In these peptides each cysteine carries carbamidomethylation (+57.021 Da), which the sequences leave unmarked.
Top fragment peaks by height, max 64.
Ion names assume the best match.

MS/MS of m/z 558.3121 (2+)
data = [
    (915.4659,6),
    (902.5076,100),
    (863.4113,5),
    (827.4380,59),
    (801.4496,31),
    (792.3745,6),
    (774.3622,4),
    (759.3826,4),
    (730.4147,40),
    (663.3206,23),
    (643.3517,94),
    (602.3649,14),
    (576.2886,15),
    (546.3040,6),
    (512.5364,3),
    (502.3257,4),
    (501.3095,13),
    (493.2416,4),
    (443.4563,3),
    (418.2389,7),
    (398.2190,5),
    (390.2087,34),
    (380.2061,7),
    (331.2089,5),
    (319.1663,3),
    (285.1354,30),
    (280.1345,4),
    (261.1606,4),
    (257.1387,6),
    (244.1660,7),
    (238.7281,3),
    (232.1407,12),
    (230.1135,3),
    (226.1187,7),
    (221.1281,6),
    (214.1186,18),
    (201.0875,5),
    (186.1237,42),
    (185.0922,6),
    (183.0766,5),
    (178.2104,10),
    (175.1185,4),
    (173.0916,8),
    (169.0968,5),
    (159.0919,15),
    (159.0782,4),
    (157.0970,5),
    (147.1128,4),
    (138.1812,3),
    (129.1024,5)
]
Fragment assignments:
175.1185	y1 +R
232.1407	y2 +G
331.2089	y3 +V
501.3095	y5 +GI
602.3649	y6 +T
730.4147	y7 +Q
801.4496	y8 +A
902.5076	y9 +T
214.1186	b2 +NV
186.1237	a2
Candidates:
1. NVTAQTGIVGR, 99%
Modifications: none
Monoisotopic mass: 1114.6095 Da
Share of listed intensity explained: 39%
Bonds covered: 8 of 10
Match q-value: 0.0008
Protein match: Rho GTPase-activating protein 44-like isoform X1 (LOC113492030, A0A7E5V9Z6)
Location: 681-691
Measured neutral mass: 1114.610 Da
Order not fixed by the main ion series: N1-V2, G7-I8

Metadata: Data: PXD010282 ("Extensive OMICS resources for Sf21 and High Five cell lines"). The study's record names Spodoptera frugiperda and Trichoplusia ni. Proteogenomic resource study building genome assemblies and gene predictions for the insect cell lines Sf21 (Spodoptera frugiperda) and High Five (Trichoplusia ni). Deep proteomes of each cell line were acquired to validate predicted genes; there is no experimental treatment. Cleavage enzyme: trypsin. These are deconvoluted peaks, so an ion of higher charge, the precursor included, can appear at its 1+ m/z.